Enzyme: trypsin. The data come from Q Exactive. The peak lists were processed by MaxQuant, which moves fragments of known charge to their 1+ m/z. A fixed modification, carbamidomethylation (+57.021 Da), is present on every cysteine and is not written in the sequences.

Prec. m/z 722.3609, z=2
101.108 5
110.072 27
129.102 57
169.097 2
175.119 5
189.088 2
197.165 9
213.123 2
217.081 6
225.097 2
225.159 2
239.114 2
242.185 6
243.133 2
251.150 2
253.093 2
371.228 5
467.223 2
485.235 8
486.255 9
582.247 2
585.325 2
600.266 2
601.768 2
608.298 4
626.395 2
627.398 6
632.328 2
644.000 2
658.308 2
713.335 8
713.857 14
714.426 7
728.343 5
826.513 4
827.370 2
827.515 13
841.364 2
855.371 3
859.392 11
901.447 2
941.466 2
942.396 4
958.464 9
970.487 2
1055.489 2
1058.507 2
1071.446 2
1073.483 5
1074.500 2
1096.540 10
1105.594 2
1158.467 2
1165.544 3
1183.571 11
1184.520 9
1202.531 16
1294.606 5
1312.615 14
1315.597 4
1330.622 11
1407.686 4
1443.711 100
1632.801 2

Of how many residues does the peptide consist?
Residue count: 12.

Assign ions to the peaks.
a1	101.108
imm(H)	110.072
internal SE-CO	189.088
internal SE	217.081
internal HS	225.097
b2-NH3	225.159
b2	242.185
y2-H2O	243.133
internal DH	253.093
b3	371.228
y4-H2O	467.223
y4	485.235
b4	486.255
y5-H2O	582.247
b5	585.325
y5	600.266
y10²⁺	601.768
y11²⁺	658.308
y7	859.392
b8-H2O	941.466
y8	958.464
y9-H2O	1055.489
y9	1073.483
b9	1096.540
b10	1183.571
y10-H2O	1184.520
y10	1202.531
b11-H2O	1294.606
b11	1312.615
y11	1315.597
parent	1443.711

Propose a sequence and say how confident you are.
KIEDVMKDHSEL
P(correct): 99%

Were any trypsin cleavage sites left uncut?
The missed-cleavage count is 2, with no cut after K1 and K7.

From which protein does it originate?
Mesencephalic astrocyte-derived neurotrophic factor homolog (NEMVEDRAFT_v1g84327, A7RKA3), residues 51 to 62.